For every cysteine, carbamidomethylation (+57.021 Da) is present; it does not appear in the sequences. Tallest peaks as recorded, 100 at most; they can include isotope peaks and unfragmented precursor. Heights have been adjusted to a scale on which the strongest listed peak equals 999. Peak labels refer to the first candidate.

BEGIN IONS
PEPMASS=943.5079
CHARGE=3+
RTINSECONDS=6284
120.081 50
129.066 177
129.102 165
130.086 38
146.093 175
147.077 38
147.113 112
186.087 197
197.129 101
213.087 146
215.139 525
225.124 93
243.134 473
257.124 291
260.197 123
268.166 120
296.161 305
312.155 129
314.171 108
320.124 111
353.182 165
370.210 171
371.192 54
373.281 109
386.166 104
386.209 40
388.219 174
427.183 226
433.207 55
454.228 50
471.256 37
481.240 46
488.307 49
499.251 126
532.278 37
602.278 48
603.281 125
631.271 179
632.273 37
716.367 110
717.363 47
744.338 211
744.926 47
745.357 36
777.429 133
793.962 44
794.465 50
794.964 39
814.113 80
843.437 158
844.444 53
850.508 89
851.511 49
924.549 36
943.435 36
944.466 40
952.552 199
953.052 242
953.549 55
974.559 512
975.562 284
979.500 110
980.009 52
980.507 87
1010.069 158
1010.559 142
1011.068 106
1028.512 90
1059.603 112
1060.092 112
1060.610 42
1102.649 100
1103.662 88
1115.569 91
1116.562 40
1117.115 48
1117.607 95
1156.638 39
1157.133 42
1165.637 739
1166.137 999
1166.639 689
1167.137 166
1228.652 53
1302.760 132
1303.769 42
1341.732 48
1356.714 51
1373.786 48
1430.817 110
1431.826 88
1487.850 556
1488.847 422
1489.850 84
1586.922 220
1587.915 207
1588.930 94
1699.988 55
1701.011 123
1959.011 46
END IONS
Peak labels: 147.113 is y1 | 260.197 is y2 | 373.281 is y3 | 488.307 is y4 | 974.559 is y8 | 1102.649 is y9 | 1302.760 is y11 | 1373.786 is y12 | 1430.817 is y13 | 1487.850 is y14 | 1586.922 is y15 | 793.962 is y15(2+) | 1699.988 is y16 | 850.508 is y16(2+) | 952.552 is y18(2+) | 1010.069 is y19(2+) | 1059.603 is y20(2+) | 1117.115 is y21(2+) | 1165.637 is y22(2+) | 243.134 is b2 | 314.171 is b3 | 371.192 is b4 | 499.251 is b5 | 129.102 is y1-H2O | 130.086 is y1-NH3 | 1156.638 is y22-H2O(2+) | 1341.732 is y26-NH3(2+) | 225.124 is b2-H2O | 296.161 is b3-H2O | 353.182 is b4-H2O | 481.240 is b5-H2O | 215.139 is a2 | 471.256 is a5 | 129.066 is AG internal | 186.087 is GQ internal | 213.087 is PD internal | 257.124 is AGQ internal | 312.155 is PDV internal | 320.124 is DGF internal | 370.210 is LAGQ internal | 427.183 is PDVD internal | 433.207 is DGFL internal | 631.271 is PDVDGF internal | 120.081 is imm. F | 632.273 is PDVDGF internal isotope | 794.465 is y15(2+) isotope | 794.964 is y15(2+) 2nd isotope | 953.052 is y18(2+) isotope | 953.549 is y18(2+) 2nd isotope | 975.562 is y8 isotope | 1103.662 is y9 isotope | 1117.607 is y21(2+) isotope | 1157.133 is y22-H2O(2+) isotope | 1166.137 is y22(2+) isotope | 1166.639 is y22(2+) 2nd isotope | 1167.137 is y22(2+) 3rd isotope | 1303.769 is y11 isotope | 1431.826 is y13 isotope | 1488.847 is y14 isotope | 1489.850 is y14 2nd isotope | 1587.915 is y15 isotope | 1588.930 is y15 2nd isotope
Best match: ELAGQPDVDGFLVGGASLKPEFIDIIK
Reliability: 99%
Mods: none | Calculated mass: 2827.5008 Da | Mass error: +0.4 ppm | Matched intensity: 78% | Backbone bonds with an ion: 20 of 26 | Protein match: Triosephosphate isomerase, cytosolic (LOC101260332, A0A3Q7FZI5) | Organism: Solanum lycopersicum | Stretches of unproven order: E1-L2, G10-F11, S17-L18, P20-I23

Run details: Taxonomy: Solanum lycopersicum. The sample: strain: Micro-Tom; material: stamens from 10 mm floral buds. Proteins were proteolysed with trypsin. The peptides were measured on Q Exactive.